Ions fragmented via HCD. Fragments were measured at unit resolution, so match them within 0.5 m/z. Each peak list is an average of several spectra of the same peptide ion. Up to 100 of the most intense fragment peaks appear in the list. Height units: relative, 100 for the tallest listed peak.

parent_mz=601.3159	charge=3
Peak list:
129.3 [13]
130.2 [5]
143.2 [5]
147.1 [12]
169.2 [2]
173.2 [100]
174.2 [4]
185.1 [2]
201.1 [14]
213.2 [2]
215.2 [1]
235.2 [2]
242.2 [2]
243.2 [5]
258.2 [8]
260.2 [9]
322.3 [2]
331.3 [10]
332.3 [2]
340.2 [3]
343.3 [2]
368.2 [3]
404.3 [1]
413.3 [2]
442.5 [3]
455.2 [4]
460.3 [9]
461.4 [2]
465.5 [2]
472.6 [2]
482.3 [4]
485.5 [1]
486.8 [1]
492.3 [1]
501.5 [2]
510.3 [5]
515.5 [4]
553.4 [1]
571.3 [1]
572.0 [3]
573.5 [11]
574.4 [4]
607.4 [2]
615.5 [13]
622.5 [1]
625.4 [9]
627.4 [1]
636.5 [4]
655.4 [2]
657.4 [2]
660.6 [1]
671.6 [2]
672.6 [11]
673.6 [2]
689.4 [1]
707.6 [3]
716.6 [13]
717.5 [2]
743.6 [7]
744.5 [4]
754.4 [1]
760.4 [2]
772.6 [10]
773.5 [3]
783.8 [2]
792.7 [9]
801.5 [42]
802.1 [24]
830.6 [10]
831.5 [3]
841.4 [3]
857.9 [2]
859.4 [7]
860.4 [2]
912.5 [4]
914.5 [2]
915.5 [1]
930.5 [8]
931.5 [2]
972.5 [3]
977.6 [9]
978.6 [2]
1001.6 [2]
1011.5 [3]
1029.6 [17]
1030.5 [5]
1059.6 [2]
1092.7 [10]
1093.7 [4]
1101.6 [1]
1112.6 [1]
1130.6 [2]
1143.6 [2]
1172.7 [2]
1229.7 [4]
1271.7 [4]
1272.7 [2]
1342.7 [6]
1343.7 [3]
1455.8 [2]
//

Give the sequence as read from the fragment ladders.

The precursor appears at m/z 601.3159 with charge 3+; its neutral mass is 1800.926 Da.

y series | from C-terminus | start H2O + H+ (19.018):
y1 147.1: +128.1 = K/Q
y2 260.2: +113.1 = L/I
y3 331.3: +71.1 = A
y4 460.3: +129.0 = E
y5 573.5: +113.2 = L/I
y7 743.6: +170.1 = a gap, perhaps A + V, or G + L/I
y8 830.6: +87.0 = S
y9 977.6: +147.0 = F
y10 1092.7: +115.1 = D
MH+ exceeds the last y ion by 709.2, corresponding to residues not identified by this step

We read the b series from the N-terminus, starting from a proton (1.007):
b2 201.1: +200.1 = a gap, perhaps A + E, or C + P, or L/I + S, or T + V
b3 258.2: +57.1 = G
b? 972.5: +714.3 = residues not identified by this step
b? 1130.6: +158.1 = a gap, perhaps A + S, or G + T
b? 1342.7: +212.1 = a gap, perhaps D + P, or L/I + V

Between the cleavages of b 258.2 and y 1092.7, by the precursor mass: 452.0 = residues not identified by this step
Between the cleavages of b 1130.6 and y 743.6, by the precursor mass: 71.3 = A
Between the cleavages of b 1130.6 and y 573.5, by the precursor mass: 98.8 = V

The steps fix [200.1]G[452.0]DFSAVLEAL(K/Q), where a mass stands for residues that they leave open. Each L may be isoleucine.

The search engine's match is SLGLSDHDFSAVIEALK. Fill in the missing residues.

200.1: SL, 200.116 by calculation
452.0: LSDH, 452.202 by calculation
Total: 1800.926 Da calculated, 1800.926 Da from the precursor.

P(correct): 99%
Annotation:
- y1, 147.1
- y2, 260.2
- y3, 331.3
- y4, 460.3
- y5, 573.5
- y7, 743.6
- y8, 830.6
- y9, 977.6
- y10, 1092.7
- y13²⁺, 716.6
- y15²⁺, 801.5
- b2, 201.1
- b3, 258.2
- b8²⁺, 413.3
- b9, 972.5
- b11, 1130.6
- b13, 1342.7
- y2-NH3, 243.2
- y15-H2O²⁺, 792.7
- a2, 173.2
- y11²⁺ or b12²⁺, 615.5
- y4 M+1, 461.4
- y5 M+1, 574.4
- y7 M+1, 744.5
- y8 M+1, 831.5
- y9 M+1, 978.6
- y10 M+1, 1093.7
- b13 M+1, 1343.7